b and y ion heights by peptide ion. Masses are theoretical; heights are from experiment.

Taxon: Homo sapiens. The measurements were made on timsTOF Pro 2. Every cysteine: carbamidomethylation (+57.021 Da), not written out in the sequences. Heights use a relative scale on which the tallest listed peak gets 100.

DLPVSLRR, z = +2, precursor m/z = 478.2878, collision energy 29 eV
(229.118, 11) b2
(326.171, 100) b3
(331.220, 46) y2
(444.304, 42) y3
(531.336, 24) y4
(630.405, 37) y5
(727.457, 59) y6

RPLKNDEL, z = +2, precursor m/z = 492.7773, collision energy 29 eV
(367.245, 100) b3
(495.340, 78) b4
(609.383, 22) b5
(618.309, 30) y5
(724.410, 57) b6
(828.446, 67) y7
(853.453, 37) b7

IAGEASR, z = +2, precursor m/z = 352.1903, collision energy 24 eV
(175.119, 24) y1
(262.151, 13) y2
(333.188, 12) y3
(462.231, 28) y4
(519.252, 30) y5
(590.289, 100) y6

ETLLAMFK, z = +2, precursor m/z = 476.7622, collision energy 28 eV
(294.181, 64) y2
(425.222, 88) y3
(496.259, 60) y4
(609.343, 100) y5
(722.427, 55) y6

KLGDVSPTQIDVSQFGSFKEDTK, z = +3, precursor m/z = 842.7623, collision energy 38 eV
(414.235, 98) b4
(456.227, 46) y8²⁺
(492.230, 96) y4
(627.340, 92) b12²⁺
(670.856, 100) b13²⁺
(911.447, 50) y8
(926.494, 58) b9
(963.976, 96) y17²⁺
(1199.592, 20) y22²⁺
(1273.606, 22) y11
(1340.706, 56) b13
(1468.764, 50) b14